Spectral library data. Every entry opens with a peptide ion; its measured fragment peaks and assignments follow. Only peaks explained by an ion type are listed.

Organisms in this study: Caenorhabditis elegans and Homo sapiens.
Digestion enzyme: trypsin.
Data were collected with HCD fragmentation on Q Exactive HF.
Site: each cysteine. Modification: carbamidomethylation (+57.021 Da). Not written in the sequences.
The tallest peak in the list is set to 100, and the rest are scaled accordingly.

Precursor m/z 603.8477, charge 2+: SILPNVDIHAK
pk 84.081 10.3 = imm. K-NH3
pk 86.097 79.3 = imm. L/I
pk 87.056 3.6 = imm. N
pk 110.072 13.1 = imm. H
pk 129.102 15.4 = y_1-H2O
pk 130.087 7.0 = y_1-NH3
pk 147.113 16.7 = y_1
pk 173.129 100.0 = a_2
pk 183.149 7.6 = LP-CO internal
pk 200.140 2.7 = y_2-H2O
pk 201.124 87.2 = b_2
pk 209.105 8.5 = HA internal
pk 211.143 3.8 = LP internal
pk 212.103 18.1 = PN internal
pk 218.150 9.2 = y_2
pk 251.150 4.6 = IH internal
pk 311.172 5.7 = PNV internal
pk 314.206 5.0 = b_3
pk 355.209 25.5 = y_3
pk 366.176 5.4 = DIH internal
pk 426.199 13.6 = PNVD internal
pk 438.732 5.5 = y_8-NH3++
pk 447.246 42.0 = y_8++
pk 468.292 15.5 = y_4
pk 503.786 4.2 = y_9++
pk 539.283 6.6 = PNVDI internal
pk 583.323 9.7 = y_5
pk 676.340 12.6 = PNVDIH internal
pk 682.393 10.3 = y_6
pk 796.434 16.4 = y_7
pk 876.464 3.5 = y_8-NH3
pk 893.485 42.3 = y_8
pk 1006.578 5.5 = y_9
Est. probability: 99%

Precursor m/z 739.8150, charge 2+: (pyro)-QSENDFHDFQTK
pk 102.055 36.4 = imm. E
pk 110.072 76.8 = imm. H
pk 120.081 39.5 = imm. F
pk 129.102 100.0 = y_1-H2O
pk 130.087 48.5 = y_1-NH3
pk 147.113 87.0 = y_1
pk 171.077 14.0 = a_2
pk 199.071 21.3 = b_2
pk 212.103 11.4 = QT-H2O internal
pk 217.082 12.4 = SE internal
pk 226.083 12.8 = EN-H2O internal
pk 230.114 9.4 = QT internal
pk 230.151 19.8 = y_2-H2O
pk 244.093 24.2 = EN internal
pk 248.161 66.4 = y_2
pk 253.094 16.7 = HD internal
pk 263.105 25.9 = DF internal
pk 285.133 9.4 = FH internal
pk 310.104 13.7 = b_3-H2O
pk 358.210 12.4 = y_3-H2O
pk 359.193 14.4 = y_3-NH3
pk 376.220 11.7 = y_3
pk 388.191 17.1 = y_6++
pk 400.163 15.6 = DFH internal
pk 461.725 9.7 = y_7++
pk 523.288 23.1 = y_4
pk 557.184 34.9 = b_5
pk 576.260 10.9 = y_9++
pk 638.315 32.4 = y_5
pk 775.381 29.1 = y_6
pk 841.315 14.0 = b_7
pk 922.441 17.3 = y_7
pk 956.340 23.4 = b_8
pk 1037.461 9.1 = y_8
pk 1075.406 8.9 = a_9
pk 1103.411 19.7 = b_9
pk 1231.459 13.6 = b_10
Est. probability: 99%

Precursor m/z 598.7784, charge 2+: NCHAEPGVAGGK
pk 84.081 29.2 = imm. K-NH3
pk 87.056 9.5 = a_1
pk 110.072 81.9 = imm. H
pk 115.051 5.8 = GG internal
pk 129.103 57.7 = y_1-H2O
pk 130.087 24.0 = y_1-NH3
pk 147.113 50.7 = y_1
pk 181.109 6.0 = HA-CO internal
pk 186.124 14.6 = y_2-H2O
pk 204.135 31.6 = y_2
pk 209.104 26.1 = HA internal
pk 247.086 8.7 = a_2
pk 254.150 6.9 = PGV internal
pk 258.055 7.0 = b_2-NH3
pk 261.156 58.9 = y_3
pk 275.081 20.9 = b_2
pk 298.099 13.2 = CH internal
pk 320.135 12.1 = HAE-H2O internal
pk 325.188 8.4 = PGVA internal
pk 332.193 57.3 = y_4
pk 338.146 15.0 = HAE internal
pk 394.130 7.7 = b_3-H2O
pk 395.111 9.6 = b_3-NH3
pk 412.139 31.1 = b_3
pk 433.184 7.2 = b_8++
pk 461.741 69.1 = y_10++
pk 466.148 8.8 = b_4-NH3
pk 483.177 22.3 = b_4
pk 488.283 7.7 = y_6
pk 541.755 13.5 = y_11++
pk 585.336 100.0 = y_7
pk 590.264 14.5 = precursor-NH3++
pk 595.193 12.2 = b_5-NH3
pk 612.221 34.2 = b_5
pk 696.373 16.4 = y_8-H2O
pk 714.379 21.4 = y_8
pk 766.290 8.5 = b_7
pk 785.416 44.8 = y_9
pk 865.358 7.7 = b_8
pk 922.477 20.5 = y_10
Est. probability: 99%

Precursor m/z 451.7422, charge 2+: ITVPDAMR
pk 70.066 18.5 = imm. P
pk 72.081 59.3 = imm. V
pk 74.061 5.8 = imm. T
pk 86.097 100.0 = imm. L/I
pk 88.040 4.0 = imm. D
pk 112.087 2.9 = imm. R-NH3
pk 158.092 3.9 = y_1-NH3
pk 173.129 3.1 = TV-CO internal
pk 175.119 18.4 = y_1
pk 183.113 4.2 = TV-H2O internal
pk 187.144 20.6 = a_2
pk 197.128 19.2 = b_2-H2O
pk 201.123 8.1 = TV internal
pk 215.139 10.7 = b_2
pk 295.141 5.4 = y_5++
pk 377.197 8.6 = y_3
pk 589.276 15.2 = y_5
pk 688.348 4.5 = y_6
Est. probability: 90%

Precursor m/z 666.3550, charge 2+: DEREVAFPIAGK
pk 102.056 21.5 = imm. E
pk 112.087 13.5 = imm. R-NH3
pk 120.081 72.5 = imm. F
pk 129.103 80.9 = y_1-H2O
pk 130.087 46.6 = y_1-NH3
pk 147.113 95.0 = y_1
pk 186.123 23.0 = y_2-H2O
pk 187.108 24.7 = y_2-NH3
pk 204.135 96.3 = y_2
pk 275.171 82.2 = y_3
pk 424.202 17.9 = b_7++
pk 472.729 15.1 = b_8++
pk 485.309 27.9 = y_5
pk 608.838 31.6 = y_11++
pk 700.323 25.0 = b_6
pk 847.396 100.0 = b_7
pk 1029.534 35.0 = a_9
pk 1057.534 28.0 = b_9
pk 1100.573 16.6 = a_10
pk 1128.565 18.4 = b_10
Est. probability: 99%